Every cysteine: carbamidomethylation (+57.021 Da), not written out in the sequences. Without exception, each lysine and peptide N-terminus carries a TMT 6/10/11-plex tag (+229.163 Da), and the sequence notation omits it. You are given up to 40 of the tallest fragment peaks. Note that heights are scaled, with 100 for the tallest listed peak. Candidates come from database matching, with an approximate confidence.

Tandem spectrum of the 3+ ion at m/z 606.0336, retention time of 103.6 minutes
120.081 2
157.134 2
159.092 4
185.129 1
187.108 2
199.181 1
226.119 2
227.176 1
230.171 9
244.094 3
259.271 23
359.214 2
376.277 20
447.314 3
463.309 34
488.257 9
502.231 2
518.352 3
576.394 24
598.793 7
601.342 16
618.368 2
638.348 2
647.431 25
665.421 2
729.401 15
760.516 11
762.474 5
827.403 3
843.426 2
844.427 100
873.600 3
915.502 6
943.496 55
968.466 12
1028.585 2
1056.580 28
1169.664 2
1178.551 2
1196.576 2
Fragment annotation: 844.427 b5 | 943.496 b6 | 463.309 y2 | 1056.580 b7 | 647.431 y4 | 576.394 y3 | 376.277 y1 | 601.342 b3 | 729.401 b4 | 760.516 y5 | 488.257 b2 | 230.171 cleaved tag | 915.502 a6 | 873.600 y6 | 244.094 int QD | 827.403 b5-NH3 | 157.134 int LA-CO | 1169.664 b8 | 359.214 b1 | 1028.585 a7 | 199.181 int LL-CO | 227.176 int LL | 185.129 int LA
Peptide candidates:
* EELQDVLLALSK, 99%
Mods: only the fixed ones
Calculated monoisotopic mass: 1815.0759 Da
From protein: Uncharacterized protein YlyA (ylyA, Q45478)
Location: 53-64
Measured neutral mass: 1815.079 Da
Order taken from the database: none

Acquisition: The sample derives from Bacillus subtilis PY79. The peptides come from proteins digested with trypsin. The mass spectrometer used for acquisition was Orbitrap Fusion.